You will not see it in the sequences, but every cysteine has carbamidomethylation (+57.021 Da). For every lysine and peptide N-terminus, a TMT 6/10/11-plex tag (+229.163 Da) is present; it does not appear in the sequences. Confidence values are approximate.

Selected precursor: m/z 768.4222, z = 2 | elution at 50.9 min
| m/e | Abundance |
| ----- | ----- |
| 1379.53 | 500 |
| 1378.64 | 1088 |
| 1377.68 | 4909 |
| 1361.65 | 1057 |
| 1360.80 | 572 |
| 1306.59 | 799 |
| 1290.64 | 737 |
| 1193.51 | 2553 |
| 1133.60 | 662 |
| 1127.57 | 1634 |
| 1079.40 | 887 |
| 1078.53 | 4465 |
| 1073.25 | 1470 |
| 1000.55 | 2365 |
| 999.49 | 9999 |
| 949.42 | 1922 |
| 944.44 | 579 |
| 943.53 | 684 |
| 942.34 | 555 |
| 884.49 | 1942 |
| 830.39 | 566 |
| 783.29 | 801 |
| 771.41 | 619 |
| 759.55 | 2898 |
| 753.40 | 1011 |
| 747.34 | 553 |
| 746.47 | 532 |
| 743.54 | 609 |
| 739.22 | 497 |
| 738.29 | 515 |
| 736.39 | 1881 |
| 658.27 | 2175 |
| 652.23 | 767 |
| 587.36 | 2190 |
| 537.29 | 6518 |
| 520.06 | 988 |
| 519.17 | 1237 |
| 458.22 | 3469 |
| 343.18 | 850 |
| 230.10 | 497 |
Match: IDEALLDQYAR, almost certain, 99%
Monoisotopic mass: 1534.8194 Da | Mass error: +6.8 ppm | Share of listed intensity explained: 74% | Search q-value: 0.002 | Protein's organism: Escherichia coli | Neutral mass: 1534.830 Da | Termini: one end was not made by the enzyme | Stretches of unproven order: none
Peak identities: 537.29: y4+, 652.23: y5+, 949.42: y8+, 1078.53: y9+, 1193.51: y10+, 343.18: b1+, 458.22: b2+, 587.36: b3+, 658.27: b4+, 771.41: b5+, 884.49: b6+, 999.49: b7+, 1127.57: b8+, 1290.64: b9+, 1361.65: b10+, 519.17: y4-H2O+, 747.34: y6-H2O+, 753.40: b5-H2O+, 743.54: a5+, 759.55: parent-H2O++, 1000.55: b7+ isotope, 1079.40: y9+ isotope

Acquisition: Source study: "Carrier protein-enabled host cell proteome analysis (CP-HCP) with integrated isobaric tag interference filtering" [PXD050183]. This sample is of Escherichia coli origin. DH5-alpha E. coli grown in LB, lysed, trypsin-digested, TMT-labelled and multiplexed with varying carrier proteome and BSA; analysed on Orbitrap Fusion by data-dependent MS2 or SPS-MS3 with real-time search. Conditions of this sample: strain: DH5-alpha; material: cell lysate digest; medium: LB broth. Protease for the digest: trypsin. Acquisition: CID on Orbitrap Fusion. Fragment masses are of low resolution, good to about 0.5 m/z.